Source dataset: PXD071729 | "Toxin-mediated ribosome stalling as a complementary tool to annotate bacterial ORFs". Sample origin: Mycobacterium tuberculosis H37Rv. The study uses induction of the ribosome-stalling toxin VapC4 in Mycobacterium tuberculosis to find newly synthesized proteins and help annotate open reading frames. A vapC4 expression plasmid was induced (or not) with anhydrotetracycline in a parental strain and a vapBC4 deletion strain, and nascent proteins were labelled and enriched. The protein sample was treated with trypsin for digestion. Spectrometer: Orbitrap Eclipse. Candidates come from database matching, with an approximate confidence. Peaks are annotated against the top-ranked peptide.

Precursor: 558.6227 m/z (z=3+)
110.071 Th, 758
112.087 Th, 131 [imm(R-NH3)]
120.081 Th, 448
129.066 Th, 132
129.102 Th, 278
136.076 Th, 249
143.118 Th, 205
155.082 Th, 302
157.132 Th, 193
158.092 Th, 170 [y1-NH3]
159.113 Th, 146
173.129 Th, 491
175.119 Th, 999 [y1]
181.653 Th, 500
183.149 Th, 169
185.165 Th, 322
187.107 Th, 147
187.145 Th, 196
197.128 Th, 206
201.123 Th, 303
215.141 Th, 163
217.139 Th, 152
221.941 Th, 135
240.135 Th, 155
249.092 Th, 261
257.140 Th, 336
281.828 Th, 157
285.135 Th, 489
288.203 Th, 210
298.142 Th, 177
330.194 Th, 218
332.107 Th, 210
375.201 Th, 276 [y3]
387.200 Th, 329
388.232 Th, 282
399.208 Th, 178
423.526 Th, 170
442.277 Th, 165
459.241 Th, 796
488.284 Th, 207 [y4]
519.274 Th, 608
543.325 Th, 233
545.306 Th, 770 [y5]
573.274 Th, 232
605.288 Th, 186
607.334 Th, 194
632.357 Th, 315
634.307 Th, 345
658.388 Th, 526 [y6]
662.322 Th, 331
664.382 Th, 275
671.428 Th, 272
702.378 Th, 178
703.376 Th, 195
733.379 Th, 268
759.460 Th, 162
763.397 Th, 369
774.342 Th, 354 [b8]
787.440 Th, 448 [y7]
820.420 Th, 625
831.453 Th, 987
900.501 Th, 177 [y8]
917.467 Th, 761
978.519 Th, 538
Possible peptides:
* C[+57.0215]VVSAGEALELGLAER - 0.90
Modifications: carbamidomethylation on C1
Elemental formula: C70H120N20O25S
Calculated mass: 1672.8454 Da
Intensity explained: 20%
Bonds covered: 7 of 15
From protein: p-hydroxybenzoic acid--AMP ligase FadD22 (fadD22, P9WQ61)
Organism: Mycobacterium tuberculosis
Precursor neutral mass: 1672.846 Da